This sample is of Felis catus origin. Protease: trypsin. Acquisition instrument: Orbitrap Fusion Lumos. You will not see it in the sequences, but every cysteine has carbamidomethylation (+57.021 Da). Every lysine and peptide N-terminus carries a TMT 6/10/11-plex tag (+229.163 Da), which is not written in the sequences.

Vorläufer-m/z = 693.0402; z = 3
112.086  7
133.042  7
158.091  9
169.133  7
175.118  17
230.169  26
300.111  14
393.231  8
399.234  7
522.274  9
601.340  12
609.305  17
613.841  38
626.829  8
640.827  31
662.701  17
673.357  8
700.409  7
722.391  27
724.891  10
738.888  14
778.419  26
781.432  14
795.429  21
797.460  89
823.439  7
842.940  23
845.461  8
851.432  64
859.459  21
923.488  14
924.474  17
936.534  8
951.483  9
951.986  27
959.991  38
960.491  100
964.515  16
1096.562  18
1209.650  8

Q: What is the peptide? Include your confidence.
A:
  YESLELCRPVLQQGR	99%

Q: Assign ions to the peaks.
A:
  797.460 y7
  851.432 b5
  613.841 y10++
  640.827 b8++
  722.391 b4
  230.169 intact tag
  778.419 y13++
  842.940 y14++
  859.459 b12++
  795.429 b11++
  1096.562 y9-NH3
  609.305 b3
  175.118 y1
  964.515 b6
  738.888 b10++
  923.488 b13++
  601.340 y5
  522.274 b2
  158.091 y1-NH3
  393.231 b1
  936.534 y8-NH3
  1209.650 y10-NH3
  399.234 y7++
  700.409 y6
  133.042 C(cam) immonium
  112.086 R-NH3 immonium
  823.439 a5

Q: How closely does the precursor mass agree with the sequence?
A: The mass error is -0.1 ppm, as the calculated m/z is 693.0402.

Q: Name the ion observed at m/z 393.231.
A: m/z 393.231 = b1; the first residue (Y), charge 1+.

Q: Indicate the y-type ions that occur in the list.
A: y1, y5, y6, y7, y10, y13 and y14.

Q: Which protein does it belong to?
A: Clathrin heavy chain (CLTC, A0ABI7Z5T9), residues 430 to 444.